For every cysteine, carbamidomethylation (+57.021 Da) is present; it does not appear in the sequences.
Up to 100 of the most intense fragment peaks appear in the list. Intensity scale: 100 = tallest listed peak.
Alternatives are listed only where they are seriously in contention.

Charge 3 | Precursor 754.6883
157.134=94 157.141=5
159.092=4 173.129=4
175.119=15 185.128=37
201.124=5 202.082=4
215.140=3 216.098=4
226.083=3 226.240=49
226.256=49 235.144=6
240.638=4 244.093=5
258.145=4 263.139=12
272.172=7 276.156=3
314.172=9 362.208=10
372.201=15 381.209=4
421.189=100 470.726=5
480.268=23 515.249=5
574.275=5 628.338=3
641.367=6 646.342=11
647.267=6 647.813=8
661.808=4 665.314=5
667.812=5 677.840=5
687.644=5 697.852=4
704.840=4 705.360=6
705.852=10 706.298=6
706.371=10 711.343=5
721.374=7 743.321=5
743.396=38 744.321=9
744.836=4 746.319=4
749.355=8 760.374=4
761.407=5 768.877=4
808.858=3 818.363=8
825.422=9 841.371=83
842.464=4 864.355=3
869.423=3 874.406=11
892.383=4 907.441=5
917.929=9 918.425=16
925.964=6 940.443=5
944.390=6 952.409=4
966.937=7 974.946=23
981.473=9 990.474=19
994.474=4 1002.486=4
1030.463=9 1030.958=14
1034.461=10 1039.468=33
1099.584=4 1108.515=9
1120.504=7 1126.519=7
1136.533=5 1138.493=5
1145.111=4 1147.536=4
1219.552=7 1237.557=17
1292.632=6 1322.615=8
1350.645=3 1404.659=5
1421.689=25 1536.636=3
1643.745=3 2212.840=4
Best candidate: AIENSLENGHAWVPPS(ph)PAHR (almost certain)
PTMs: phosphorylation on S16
Formula: C96H145N30O32P
Cleavages seen: 13 of 19
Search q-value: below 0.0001
Precursor neutral mass: 2261.043 Da
Peak labels: {"421.189": "y7 2+", "157.134": "a2", "841.371": "y7", "743.396": "y7-H3PO4", "185.128": "b2", "1039.468": "y18 2+", "1421.689": "b13", "974.946": "y17 2+", "480.268": "y4", "990.474": "y18-H3PO4 2+", "918.425": "y16 2+ iso1", "372.201": "y7-H3PO4 2+", "175.119": "y1", "1030.958": "y18-NH3 2+", "646.342": "y6-H3PO4", "874.406": "y15 2+", "744.321": "y6", "1030.463": "y18-H2O 2+", "314.172": "b3", "917.929": "y16 2+", "825.422": "y15-H3PO4 2+", "1108.515": "y9-H2O", "1322.615": "b12", "966.937": "b18-H2O 2+", "1126.519": "y9", "925.964": "y17-H3PO4 2+", "647.267": "y5", "711.343": "b13 2+", "244.093": "internal EN", "940.443": "y8", "515.249": "b5", "470.726": "y8 2+", "201.124": "internal SL", "667.812": "y11 2+", "1404.659": "b13-NH3", "1136.533": "b11", "842.464": "y8-H3PO4", "159.092": "immonium W", "173.129": "internal SL-CO", "661.808": "b12 2+", "216.098": "internal EN-CO", "744.836": "y13-NH3 2+", "202.082": "internal NS", "240.638": "y4 2+", "1099.584": "y10-H3PO4", "768.877": "y14-H3PO4 2+", "628.338": "b6", "226.083": "internal EN-H2O", "808.858": "y14-H2O 2+"}

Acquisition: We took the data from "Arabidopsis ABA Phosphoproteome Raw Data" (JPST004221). Source organism: Arabidopsis thaliana. The sample: strain: Col-0; genotype: wild type; material: root; treatment: abscisic acid (ABA); dose: 50 µM; time: 0 min; extract: phosphopeptide enrichment (HAMMOC). Peptides were produced with trypsin as the protease. Fragmentation was carried out by HCD, with Q Exactive as the instrument.